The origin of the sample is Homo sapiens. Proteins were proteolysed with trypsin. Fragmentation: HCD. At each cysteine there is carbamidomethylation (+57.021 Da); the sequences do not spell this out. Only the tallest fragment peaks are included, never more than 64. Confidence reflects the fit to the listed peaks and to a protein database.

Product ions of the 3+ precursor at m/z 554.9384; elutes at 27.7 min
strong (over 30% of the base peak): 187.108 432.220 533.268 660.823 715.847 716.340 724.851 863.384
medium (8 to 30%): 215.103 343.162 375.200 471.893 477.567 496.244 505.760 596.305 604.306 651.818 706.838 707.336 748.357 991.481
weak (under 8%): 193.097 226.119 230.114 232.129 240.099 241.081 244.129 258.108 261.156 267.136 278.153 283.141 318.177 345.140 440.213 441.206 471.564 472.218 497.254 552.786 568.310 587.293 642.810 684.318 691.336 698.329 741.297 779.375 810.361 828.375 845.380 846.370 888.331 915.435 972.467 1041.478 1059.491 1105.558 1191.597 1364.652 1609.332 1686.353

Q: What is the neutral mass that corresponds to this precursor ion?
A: Multiplying (m/z − 1.00728) by 3 gives a neutral mass of 1661.793 Da.

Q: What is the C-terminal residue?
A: The residue is lysine (K).

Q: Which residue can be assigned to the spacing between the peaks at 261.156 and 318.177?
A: The peaks are 57.021 apart, matching glycine (G) with residue mass 57.021.

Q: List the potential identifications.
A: DVQESLKN(+0.98)GSATGGGNK (99%)

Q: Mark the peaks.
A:
187.108	a(2)
716.340	y(15)-NH3++
724.851	y(15)++
533.268	y(6)
660.823	y(14)++
863.384	y(10)
715.847	y(15)-H2O++
432.220	y(5)
748.357	y(9)
651.818	y(14)-H2O++
596.305	y(13)++
215.103	b(2)
496.244	y(11)++
604.306	y(7)
991.481	y(11)
375.200	y(4)
343.162	b(3)
552.786	y(12)++
258.108	int. QE
845.380	y(10)-H2O
691.336	y(8)
267.136	y(6)++
587.293	y(13)-H2O++
1191.597	y(13)
915.435	b(8)
318.177	y(3)
244.129	y(2)-NH3
240.099	int. QE-H2O
261.156	y(2)
1059.491	b(10)
345.140	int. QES
1041.478	b(10)-H2O
230.114	int. ATG
972.467	b(9)

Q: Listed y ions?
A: y2, y3, y4, y5, y6, y7, y8, y9, y10, y11, y12, y13, y14 and y15.

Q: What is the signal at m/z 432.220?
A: The signal at m/z 432.220 corresponds to y(5), namely the last 5 residues (GGGNK), charge 1+.

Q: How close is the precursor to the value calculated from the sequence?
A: m/z (calc) = 554.9358; error = +4.6 ppm.

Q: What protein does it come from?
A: Origin recognition complex subunit 2 (ORC2, Q13416), residues 77 to 93.